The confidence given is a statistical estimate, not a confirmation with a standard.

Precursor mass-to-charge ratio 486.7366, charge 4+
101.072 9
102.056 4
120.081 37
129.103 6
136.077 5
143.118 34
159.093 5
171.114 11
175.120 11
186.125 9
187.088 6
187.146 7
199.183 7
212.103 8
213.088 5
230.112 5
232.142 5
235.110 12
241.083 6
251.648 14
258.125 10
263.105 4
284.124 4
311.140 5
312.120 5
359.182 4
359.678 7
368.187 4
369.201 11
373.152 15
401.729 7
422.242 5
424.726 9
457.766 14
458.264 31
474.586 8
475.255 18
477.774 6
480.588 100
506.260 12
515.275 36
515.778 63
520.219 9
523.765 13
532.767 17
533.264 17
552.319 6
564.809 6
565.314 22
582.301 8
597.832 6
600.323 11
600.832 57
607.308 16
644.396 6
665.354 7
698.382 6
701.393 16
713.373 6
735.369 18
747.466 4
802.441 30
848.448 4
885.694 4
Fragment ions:
  175.120 y1 +R
  232.142 y2 +G
  369.201 y3 +H
  506.260 y4 +H
  607.308 y5 +T
  735.369 y6 +Q
  368.187 y6^2
  848.448 y7 +I
  424.726 y7^2
  475.255 y8^2 +T
  532.767 y9^2 +D
  582.301 y10^2 +V
  258.125 b2 +AW
  373.152 b3 +D
  520.219 b4 +F
  359.182 y6-H2O^2
  359.678 y6-NH3^2
  523.765 y9-H2O^2
  101.072 Imm-Q
  120.081 Imm-F
  159.093 Imm-W
Peptide candidates:
1. AWDFFNVDTIQTHHGR [99%]
Modifications: none | Theoretical neutral mass: 1942.9074 Da | Precursor mass error: +5.1 ppm | Share of listed intensity explained: 28% | Bond coverage: 13 of 15 | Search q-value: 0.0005 | Specificity: one end was not made by the enzyme

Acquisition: The sample is from Desulfofundulus sp. TPOSR. The sample: strain: TPOSR (DSM 110707); genome: GCF_011393055.1; material: cells; treatment: lactate (20 mM) as electron donor; time: mid-exponential phase. Digestion: trypsin. The mass spectrometer used was Orbitrap Exploris 480, with HCD as the fragmentation method.